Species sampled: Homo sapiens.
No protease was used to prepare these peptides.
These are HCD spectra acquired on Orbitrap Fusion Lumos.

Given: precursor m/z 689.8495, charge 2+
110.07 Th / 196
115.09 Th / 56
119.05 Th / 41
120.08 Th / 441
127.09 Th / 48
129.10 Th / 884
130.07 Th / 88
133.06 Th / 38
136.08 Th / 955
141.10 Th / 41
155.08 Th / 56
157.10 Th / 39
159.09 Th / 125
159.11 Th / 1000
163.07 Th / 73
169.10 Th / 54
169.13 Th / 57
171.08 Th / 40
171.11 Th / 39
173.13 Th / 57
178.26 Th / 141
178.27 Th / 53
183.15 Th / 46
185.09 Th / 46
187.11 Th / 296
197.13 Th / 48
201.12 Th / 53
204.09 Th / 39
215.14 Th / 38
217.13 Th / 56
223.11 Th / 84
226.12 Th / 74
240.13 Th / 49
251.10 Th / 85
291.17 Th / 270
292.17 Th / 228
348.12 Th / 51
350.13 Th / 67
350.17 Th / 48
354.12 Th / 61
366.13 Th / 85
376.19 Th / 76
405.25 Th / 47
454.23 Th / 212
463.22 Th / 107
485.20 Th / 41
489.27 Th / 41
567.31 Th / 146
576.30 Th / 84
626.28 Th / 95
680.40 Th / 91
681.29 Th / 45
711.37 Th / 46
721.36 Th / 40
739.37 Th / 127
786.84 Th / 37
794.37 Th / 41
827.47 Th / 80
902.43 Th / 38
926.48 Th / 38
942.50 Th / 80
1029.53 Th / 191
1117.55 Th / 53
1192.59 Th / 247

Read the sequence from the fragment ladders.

Precursor neutral mass is 1377.684 Da (m/z 689.8495, charge state 2+).

y series, read from the C-terminus, starting from water plus a proton (19.018):
y2 163.07: +144.05 = possibly G + S
y3 291.17: +128.10 = K
y4 454.23: +163.06 = Y
y5 567.31: +113.08 = L/I
y6 680.40: +113.09 = L/I
y7 827.47: +147.07 = F
y8 942.50: +115.03 = D
y9 1029.53: +87.03 = S
y10 1192.59: +163.06 = Y
Going from the last y ion to the whole peptide (MH+): 186.10 = possibly S + V

From the N-terminus, the b series, with one proton (1.007) as its origin:
b2 187.11: +186.10 = possibly S + V
b3 350.17: +163.06 = Y

Result: <186.10>YSDFLLYK<144.05>, incomplete where a mass is shown. L = Leu or Ile.

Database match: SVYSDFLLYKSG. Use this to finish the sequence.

Gap 186.10 -> SV (186.100)
Gap 144.05 -> SG (144.053)
The whole peptide comes to 1377.682 Da, against 1377.684 measured.

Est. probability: 99%
What each peak is: 163.07 is y2 | 291.17 is y3 | 454.23 is y4 | 567.31 is y5 | 680.40 is y6 | 827.47 is y7 | 942.50 is y8 | 1029.53 is y9 | 1192.59 is y10 | 187.11 is b2 | 350.17 is b3 | 169.10 is b2-H2O | 681.29 is b6-H2O | 794.37 is b7-H2O | 159.11 is a2 | 223.11 is int YS-CO | 251.10 is int YS | 292.17 is int YK | 348.12 is int YSD-H2O | 350.13 is int SDF | 366.13 is int YSD | 376.19 is int DFL | 405.25 is int LYK | 463.22 is int SDFL | 489.27 is int DFLL | 120.08 is immonium F | 136.08 is immonium Y